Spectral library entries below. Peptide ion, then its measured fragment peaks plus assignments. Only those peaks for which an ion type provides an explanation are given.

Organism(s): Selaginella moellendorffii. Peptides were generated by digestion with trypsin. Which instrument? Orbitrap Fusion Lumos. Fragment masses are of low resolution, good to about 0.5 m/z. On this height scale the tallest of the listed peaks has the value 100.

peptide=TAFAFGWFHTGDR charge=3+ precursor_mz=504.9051
173.09 3 b2
320.23 2 b3
447.85 16 y11 3+
488.35 4 y8 2+
562.09 14 y9 2+
597.66 20 y10 2+
671.17 100 y11 2+
706.69 3 y12 2+
ID confidence: high

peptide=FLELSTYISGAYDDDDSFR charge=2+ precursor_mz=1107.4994
754.48 9 y6
836.72 9 b7-H2O
854.72 9 b7
869.52 21 y7
870.58 9 y7 M+1
949.71 15 b8-H2O
967.73 13 b8
1032.71 45 y8
1033.71 20 y8 M+1
1036.66 13 b9-H2O
1054.86 17 b9
1055.93 10 b9 M+1
1093.68 8 b10-H2O
1160.69 79 y10
1161.66 33 y10 M+1
1164.83 11 b11-H2O
1182.75 18 b11
1183.87 8 b11 M+1
1229.73 9 y11-H2O
1247.76 100 y11
1248.78 58 y11 M+1
1360.85 44 y12
1361.85 37 y12 M+1
1523.86 22 y13
1524.87 15 y13 M+1
1624.99 11 y14
1626.03 9 y14 M+1
1712.03 12 y15
1713.07 11 y15 M+1
ID confidence: high

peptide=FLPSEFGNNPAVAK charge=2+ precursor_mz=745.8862
616.11 100 y12 2+
713.78 5 y7
714.84 3 y7 M+1
737.21 10 precursor-H2O 2+
770.59 5 y8
917.80 5 y9
918.77 3 y9 M+1
1103.83 3 b10
1230.89 8 y12
1231.82 3 y12 M+1
1273.98 4 b12
1275.05 2 b12 M+1
ID confidence: fairly high